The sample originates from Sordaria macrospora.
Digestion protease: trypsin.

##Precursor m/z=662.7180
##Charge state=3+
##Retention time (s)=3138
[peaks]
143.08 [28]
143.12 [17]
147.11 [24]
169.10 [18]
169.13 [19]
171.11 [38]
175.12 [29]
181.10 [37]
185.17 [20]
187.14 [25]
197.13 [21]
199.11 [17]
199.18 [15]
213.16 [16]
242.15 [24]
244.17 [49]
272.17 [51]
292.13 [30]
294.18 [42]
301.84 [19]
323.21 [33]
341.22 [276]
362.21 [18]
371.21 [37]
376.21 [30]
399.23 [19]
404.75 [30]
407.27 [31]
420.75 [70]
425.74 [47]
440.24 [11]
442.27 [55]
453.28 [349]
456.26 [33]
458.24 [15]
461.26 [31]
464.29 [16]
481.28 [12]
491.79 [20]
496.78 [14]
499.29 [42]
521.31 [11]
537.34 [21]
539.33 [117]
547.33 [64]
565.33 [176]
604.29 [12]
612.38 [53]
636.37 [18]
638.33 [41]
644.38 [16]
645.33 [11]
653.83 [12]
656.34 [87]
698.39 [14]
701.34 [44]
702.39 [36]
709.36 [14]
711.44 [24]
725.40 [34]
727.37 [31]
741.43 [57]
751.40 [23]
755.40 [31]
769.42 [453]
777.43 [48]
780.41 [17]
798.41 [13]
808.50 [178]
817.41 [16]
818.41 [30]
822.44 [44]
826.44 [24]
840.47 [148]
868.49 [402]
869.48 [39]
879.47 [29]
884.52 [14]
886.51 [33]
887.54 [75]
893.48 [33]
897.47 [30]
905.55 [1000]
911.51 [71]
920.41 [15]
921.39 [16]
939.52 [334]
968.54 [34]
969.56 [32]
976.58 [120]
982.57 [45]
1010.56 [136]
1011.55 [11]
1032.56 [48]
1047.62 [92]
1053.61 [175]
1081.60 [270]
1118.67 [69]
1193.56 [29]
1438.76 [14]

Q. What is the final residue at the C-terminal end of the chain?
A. K = lysine.

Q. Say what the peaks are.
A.
143.08: int AA
147.11: y1
169.10: int AP
169.13: int PV-CO
171.11: y3++
181.10: int PT-H2O
185.17: int IV-CO
197.13: int PV
199.11: int PT
213.16: int IV
242.15: int VAA
244.17: y2
294.18: int PPV
323.21: y3-H2O
341.22: y3
376.21: b7-H2O++
404.75: y8++
407.27: int PPVL
425.74: b8-H2O++
453.28: y9++
458.24: b4
461.26: b9-H2O++
464.29: int PPVLG
481.28: y5-H2O
496.78: b10-H2O++
499.29: y5
565.33: int PPVLGT
612.38: y6
638.33: b6-H2O
656.34: b6
711.44: y7
741.43: a7
751.40: b7-H2O
769.42: b7
808.50: y8
868.49: b8
887.54: y9-H2O
905.55: y9
911.51: b19-H2O++
939.52: b9
976.58: y10
982.57: a10
1010.56: b10
1047.62: y11
1053.61: a11
1081.60: b11
1118.67: y12

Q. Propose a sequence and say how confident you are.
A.
  ATREPTIVAAAPPVLGTPPK	0.99